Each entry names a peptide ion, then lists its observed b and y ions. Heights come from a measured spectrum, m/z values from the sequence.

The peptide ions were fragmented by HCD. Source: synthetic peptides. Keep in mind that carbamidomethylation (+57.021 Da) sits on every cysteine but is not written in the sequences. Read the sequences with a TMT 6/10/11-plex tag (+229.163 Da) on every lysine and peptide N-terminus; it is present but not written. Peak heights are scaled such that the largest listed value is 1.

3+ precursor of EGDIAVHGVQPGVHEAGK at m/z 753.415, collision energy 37
- 359.2128|0.08 [b1]
- 376.2757|0.22 [y1]
- 385.7216|0.28 [y5(2+)]
- 433.2972|0.30 [y2]
- 476.2585|0.37 [b7(2+)]
- 504.3343|0.50 [y3]
- 504.7692|1.00 [b8(2+)]
- 512.2928|0.54 [y8(2+)]
- 531.2612|0.37 [b3]
- 554.3034|0.29 [b9(2+)]
- 618.3327|0.43 [b10(2+)]
- 633.3769|0.47 [y4]
- 644.3453|0.13 [b4]
- 695.3698|0.11 [b12(2+)]
- 715.3824|0.63 [b5]
- 722.8965|0.08 [y12(2+)]
- 744.9041|0.18 [b13(2+)]
- 770.4358|0.41 [y5]
- 772.4308|0.05 [y13(2+)]
- 814.4508|0.72 [b6]
- 877.9548|0.07 [b15(2+)]
- 926.5257|0.07 [y7]
- 951.5097|0.16 [b7]
- 1008.5312|0.08 [b8]
- 1023.5784|0.51 [y8]
- 1107.5996|0.05 [b9]
- 1235.6582|0.05 [b10]

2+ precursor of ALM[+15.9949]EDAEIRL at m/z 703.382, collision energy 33
- 288.2030|0.22 [y2]
- 301.2073|0.33 [b1]
- 401.2871|1.00 [y3]
- 414.2914|0.22 [b2]
- 601.3668|0.89 [y5]
- 637.8342|0.22 [b9(2+)]
- 716.3937|0.11 [y6]
- 805.3963|0.33 [b5]
- 1005.4760|0.33 [b7]

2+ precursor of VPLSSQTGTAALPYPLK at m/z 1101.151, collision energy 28
- 329.2386|0.75 [b1]
- 376.2757|0.27 [y1]
- 426.2914|0.01 [b2]
- 539.3754|0.07 [b3]
- 586.4125|0.61 [y3]
- 626.4075|0.07 [b4]
- 713.4395|0.05 [b5]
- 749.4759|0.03 [y4]
- 841.4981|0.06 [b6]
- 846.5287|1.00 [y5]
- 937.0353|0.47 [y16(2+)]
- 942.5458|0.06 [b7]
- 959.6127|0.17 [y6]
- 999.5672|0.03 [b8]
- 1030.6498|0.11 [y7]
- 1171.6520|0.09 [b10]
- 1202.7346|0.02 [y9]
- 1242.6891|0.16 [b11]
- 1259.7561|0.07 [y10]
- 1355.7732|0.40 [b12]
- 1360.8037|0.05 [y11]
- 1488.8623|0.01 [y12]
- 1575.8944|0.02 [y13]
- 1615.8893|0.08 [b14]
- 1662.9264|0.01 [y14]
- 1826.0261|0.01 [b16]
- 1873.0632|0.10 [y16]

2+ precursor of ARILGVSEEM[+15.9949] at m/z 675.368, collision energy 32
- 166.0532|0.30 [y1]
- 295.0958|0.08 [y2]
- 301.2073|0.03 [b1]
- 370.7527|0.03 [b5(2+)]
- 420.2869|0.07 [b6(2+)]
- 457.3084|0.07 [b2]
- 463.8029|0.11 [b7(2+)]
- 511.1704|0.04 [y4]
- 528.3242|0.59 [b8(2+)]
- 570.3925|0.03 [b3]
- 592.8455|1.00 [b9(2+)]
- 683.4766|0.07 [b4]
- 740.4980|0.06 [b5]
- 839.5665|0.18 [b6]
- 926.5984|0.11 [b7]
- 1055.6411|0.28 [b8]
- 1184.6836|0.22 [b9]

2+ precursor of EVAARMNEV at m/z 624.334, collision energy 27
- 247.1288|0.03 [y2]
- 359.2128|0.32 [b1]
- 361.1718|0.03 [y3]
- 378.7319|0.15 [b5(2+)]
- 444.2522|0.07 [b6(2+)]
- 458.2812|0.13 [b2]
- 501.2736|0.10 [b7(2+)]
- 529.3184|0.10 [b3]
- 565.7949|1.00 [b8(2+)]
- 600.3555|0.11 [b4]
- 719.3505|0.06 [y6]
- 790.3876|0.08 [y7]
- 889.4560|0.19 [y8]

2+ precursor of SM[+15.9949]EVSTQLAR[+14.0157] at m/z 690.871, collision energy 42
- 189.1346|1.00 [y1]
- 260.1717|0.07 [y2]
- 317.2022|0.30 [b1]
- 373.2558|0.06 [y3]
- 464.2376|0.05 [b2]
- 501.3144|0.17 [y4]
- 593.2802|0.13 [b3]
- 602.3621|0.13 [y5]
- 689.3940|0.11 [y6]
- 692.3486|0.06 [b4]
- 779.3807|0.05 [b5]
- 788.4625|0.17 [y7]
- 880.4283|0.02 [b6]
- 917.5051|0.15 [y8]
- 1008.4869|0.04 [b7]

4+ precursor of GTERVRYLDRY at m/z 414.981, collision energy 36
- 182.0812|0.12 [y1]
- 287.1917|0.67 [b1]
- 310.1891|0.22 [b6(3+)]
- 337.1952|0.45 [b4(2+)]
- 338.1823|0.80 [y2]
- 380.8806|0.10 [y8(3+)]
- 386.7294|0.08 [b5(2+)]
- 388.2393|0.62 [b2]
- 402.2382|0.18 [b8(3+)]
- 440.5805|0.55 [b9(3+)]
- 443.2325|0.15 [y6(2+)]
- 453.2092|0.92 [y3]
- 492.7667|0.50 [y7(2+)]
- 517.2819|0.52 [b3]
- 546.3116|0.10 [b7(2+)]
- 566.2933|1.00 [y4]
- 660.3671|0.15 [b9(2+)]
- 729.3566|0.48 [y5]
- 772.4515|0.08 [b5]

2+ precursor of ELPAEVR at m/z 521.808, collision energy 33
- 175.1190|0.31 [y1]
- 274.1874|1.00 [y2]
- 359.2128|0.16 [b1]
- 472.2969|0.21 [b2]
- 569.3496|0.01 [b3]
- 571.3198|0.06 [y5]
- 640.3867|0.07 [b4]
- 684.4039|0.04 [y6]
- 769.4293|0.24 [b5]
- 868.4977|0.03 [b6]

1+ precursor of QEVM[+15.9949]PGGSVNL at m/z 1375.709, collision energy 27
- 358.2288|0.08 [b1]
- 487.2714|0.16 [b2]
- 586.3398|0.40 [b3]
- 643.3409|0.42 [y7]
- 733.3752|1.00 [b4]
- 790.3763|0.12 [y8]
- 830.4280|0.03 [b5]
- 887.4494|0.08 [b6]
- 889.4448|0.02 [y9]
- 944.4709|0.09 [b7]
- 1018.4874|0.02 [y10]
- 1031.5029|0.14 [b8]
- 1130.5713|0.24 [b9]
- 1244.6143|0.18 [b10]

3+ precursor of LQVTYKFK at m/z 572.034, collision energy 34
- 343.2543|0.90 [b1]
- 376.2757|0.66 [y1]
- 440.8047|0.14 [y3(2+)]
- 471.3128|1.00 [b2]
- 522.3363|0.26 [y4(2+)]
- 523.3442|0.72 [y2]
- 570.3813|0.49 [b3]
- 572.8602|0.54 [y5(2+)]
- 596.3787|0.29 [b6(2+)]
- 622.3943|0.49 [y6(2+)]
- 669.9129|0.13 [b7(2+)]
- 671.4290|0.36 [b4]
- 686.4236|0.90 [y7(2+)]
- 834.4922|0.20 [b5]
- 880.6021|0.19 [y3]
- 1043.6654|0.20 [y4]
- 1144.7130|0.37 [y5]
- 1243.7815|0.17 [y6]
- 1371.8401|0.04 [y7]

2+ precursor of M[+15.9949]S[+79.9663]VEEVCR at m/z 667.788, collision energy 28
- 175.1190|0.78 [y1]
- 335.1496|0.35 [y2]
- 377.2056|0.36 [b1]
- 434.2180|0.91 [y3]
- 544.2040|0.27 [b2]
- 563.2606|0.60 [y4]
- 692.3032|0.57 [y5]
- 772.3150|0.33 [b4]
- 791.3716|1.00 [y6]
- 901.3575|0.40 [b5]
- 1000.4260|0.20 [b6]

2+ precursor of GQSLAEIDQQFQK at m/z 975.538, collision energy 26
- 287.1917|0.08 [b1]
- 376.2757|0.53 [y1]
- 415.2502|0.19 [b2]
- 502.2823|0.20 [b3]
- 504.3343|0.27 [y2]
- 615.3663|0.32 [b4]
- 651.4027|0.30 [y3]
- 686.4034|0.29 [b5]
- 779.4613|0.13 [y4]
- 815.4460|0.43 [b6]
- 907.5199|0.97 [y5]
- 928.5301|0.33 [b7]
- 1022.5468|0.34 [y6]
- 1043.5570|1.00 [b8]
- 1135.6309|0.30 [y7]
- 1264.6735|0.22 [y8]
- 1299.6742|0.18 [b10]
- 1335.7106|0.30 [y9]
- 1446.7427|0.13 [b11]
- 1448.7947|0.10 [y10]
- 1535.8267|0.13 [y11]
- 1574.8011|0.23 [b12]
- 1663.8853|0.04 [y12]